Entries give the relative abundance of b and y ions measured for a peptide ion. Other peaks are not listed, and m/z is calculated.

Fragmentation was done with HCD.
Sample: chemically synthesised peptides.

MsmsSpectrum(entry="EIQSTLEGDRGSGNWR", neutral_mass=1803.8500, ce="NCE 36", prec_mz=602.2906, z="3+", peakList=[(175.119, 13, "y1"), (243.134, 7, "b2"), (361.198, 3, "y2"), (371.193, 1, "b3"), (416.712, 28, "y7++"), (474.226, 1, "y8++"), (502.736, 42, "y9++"), (532.263, 3, "y4"), (567.258, 35, "y10++"), (619.295, 3, "y5"), (623.800, 32, "y11++"), (665.815, 4, "b13++"), (674.324, 32, "y12++"), (676.316, 13, "y6"), (717.840, 100, "y13++"), (722.837, 1, "b14++"), (781.869, 56, "y14++"), (1004.466, 1, "y9")])

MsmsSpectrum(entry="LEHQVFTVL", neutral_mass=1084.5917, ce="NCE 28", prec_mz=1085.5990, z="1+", peakList=[(380.193, 28, "b3"), (508.251, 66, "b4"), (607.320, 100, "b5"), (754.388, 59, "b6"), (843.472, 18, "y7"), (855.436, 42, "b7"), (954.504, 54, "b8")])

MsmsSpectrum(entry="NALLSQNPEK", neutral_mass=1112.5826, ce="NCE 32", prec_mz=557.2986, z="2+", peakList=[(147.113, 6, "y1"), (186.087, 63, "b2"), (276.155, 3, "y2"), (299.171, 80, "b3"), (351.674, 1, "y6++"), (373.208, 54, "y3"), (408.217, 2, "y7++"), (412.255, 4, "b4"), (464.759, 1, "y8++"), (487.251, 19, "y4"), (499.287, 1, "b5"), (500.277, 1, "y9++"), (615.310, 11, "y5"), (627.346, 1, "b6"), (702.342, 91, "y6"), (741.389, 1, "b7"), (815.426, 100, "y7"), (928.510, 47, "y8"), (967.484, 1, "b9"), (999.547, 2, "y9")])

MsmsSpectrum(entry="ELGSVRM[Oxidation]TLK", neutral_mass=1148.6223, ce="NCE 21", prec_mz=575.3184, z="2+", peakList=[(147.113, 67, "y1"), (243.134, 10, "b2"), (260.197, 12, "y2"), (454.255, 55, "y8++"), (502.266, 14, "b9++"), (510.797, 100, "y9++"), (890.440, 16, "b8"), (907.503, 35, "y8"), (1003.524, 71, "b9")])

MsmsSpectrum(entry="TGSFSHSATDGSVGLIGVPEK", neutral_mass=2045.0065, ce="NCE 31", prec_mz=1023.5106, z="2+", peakList=[(147.113, 7, "y1"), (276.155, 3, "y2"), (373.208, 100, "y3"), (472.277, 4, "y4"), (529.298, 16, "y5"), (617.268, 8, "b6"), (642.382, 8, "y6"), (646.281, 7, "b14++"), (702.823, 4, "b15++"), (704.300, 8, "b7"), (775.337, 5, "b8"), (783.910, 5, "y16++"), (812.488, 5, "y8"), (827.426, 1, "y17++"), (876.385, 3, "b9"), (911.556, 1, "y9"), (944.476, 1, "y19++"), (991.412, 9, "b10"), (1048.433, 1, "b11"), (1055.609, 5, "y11"), (1135.465, 4, "b12"), (1234.533, 5, "b13"), (1271.684, 3, "y13"), (1291.555, 7, "b14"), (1342.721, 3, "y14"), (1404.639, 6, "b15"), (1429.753, 5, "y15"), (1517.723, 4, "b16"), (1574.745, 4, "b17"), (1673.813, 7, "b18")])